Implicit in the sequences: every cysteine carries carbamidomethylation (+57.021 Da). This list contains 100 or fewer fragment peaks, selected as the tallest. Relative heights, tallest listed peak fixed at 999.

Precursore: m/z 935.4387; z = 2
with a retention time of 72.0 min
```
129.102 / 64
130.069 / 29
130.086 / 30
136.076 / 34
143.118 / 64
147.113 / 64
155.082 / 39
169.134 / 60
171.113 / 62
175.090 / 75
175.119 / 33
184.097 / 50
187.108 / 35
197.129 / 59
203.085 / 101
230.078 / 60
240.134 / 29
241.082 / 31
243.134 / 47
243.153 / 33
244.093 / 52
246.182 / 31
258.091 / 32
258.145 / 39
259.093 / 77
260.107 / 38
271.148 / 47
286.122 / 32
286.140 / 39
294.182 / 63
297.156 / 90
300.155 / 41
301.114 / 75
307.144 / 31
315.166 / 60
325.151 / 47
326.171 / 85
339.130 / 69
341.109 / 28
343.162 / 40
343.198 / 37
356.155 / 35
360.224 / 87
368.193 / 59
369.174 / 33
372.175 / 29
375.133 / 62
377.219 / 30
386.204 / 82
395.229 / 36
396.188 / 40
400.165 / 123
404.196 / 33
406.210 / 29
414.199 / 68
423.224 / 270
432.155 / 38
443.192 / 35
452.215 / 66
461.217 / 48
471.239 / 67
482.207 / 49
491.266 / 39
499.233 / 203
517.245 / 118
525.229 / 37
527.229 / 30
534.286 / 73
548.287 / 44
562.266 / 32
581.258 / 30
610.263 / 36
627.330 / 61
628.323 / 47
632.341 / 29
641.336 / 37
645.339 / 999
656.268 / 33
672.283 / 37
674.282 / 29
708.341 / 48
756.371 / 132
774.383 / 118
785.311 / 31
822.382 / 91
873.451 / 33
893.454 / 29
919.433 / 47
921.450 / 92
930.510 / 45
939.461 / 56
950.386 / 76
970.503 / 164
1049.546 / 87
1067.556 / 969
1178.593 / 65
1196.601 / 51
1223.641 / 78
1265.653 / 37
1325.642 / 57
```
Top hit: MAGDGLEEPPVEPGMNVK
Conf.: 99%
Elemental formula: C79H128N20O28S2
Calculated monoisotopic mass: 1868.8648 Da
Share of listed intensity explained: 68%
Backbone bonds with an ion: 16 of 17
Assigned peaks:
y1-H2O+ 129.10
y1-NH3+ 130.09
internal-GL-CO 143.12
y1+ 147.11
internal-PG 155.08
internal-PV-CO 169.13
internal-GL 171.11
a2+ 175.09
internal-PV 197.13
b2+ 203.09
internal-GDG 230.08
internal-EE-H2O 241.08
internal-LE 243.13
internal-AGD 244.09
y2+ 246.18
internal-EE 259.09
b3+ 260.11
internal-PGM 286.12
internal-DGL 286.14
internal-PPV 294.18
internal-GLE 300.16
internal-AGDG 301.11
internal-PVE 326.17
internal-GDGL 343.16
y3-NH3+ 343.20
y3+ 360.22
internal-LEE 372.18
b4+ 375.13
internal-PGMN 400.17
internal-EPPV 423.22
b5+ 432.16
y4+ 491.27
internal-PGMNV 499.23
b6-H2O+ 527.23
y10++ 534.29
y5+ 548.29
y6+ 645.34
b7-H2O+ 656.27
b7+ 674.28
y7-H2O+ 756.37
y7+ 774.38
b8-H2O+ 785.31
y8+ 873.45
y9+ 970.50
y10-H2O+ 1049.55
y10+ 1067.56
y11-H2O+ 1178.59
y11+ 1196.60
y12+ 1325.64

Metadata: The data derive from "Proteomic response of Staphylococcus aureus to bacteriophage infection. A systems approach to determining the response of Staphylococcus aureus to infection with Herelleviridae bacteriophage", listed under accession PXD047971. The sample was taken from Staphylococcus aureus. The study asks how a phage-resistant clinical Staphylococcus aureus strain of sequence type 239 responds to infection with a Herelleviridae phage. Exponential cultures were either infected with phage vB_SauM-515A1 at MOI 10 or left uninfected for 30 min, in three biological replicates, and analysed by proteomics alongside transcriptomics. Cells were lysed with lysostaphin and deoxycholate, reduced with TCEP, alkylated with chloroacetamide, precipitated with chloroform-methanol, digested with trypsin and desalted on C18. Analysis was by nanoLC reversed-phase C18 on a Q Exactive HF-X with nano-ESI. Experimental condition: strain: SA191REV (sequence type 239); material: cells; medium: LB. Protein cleavage by trypsin.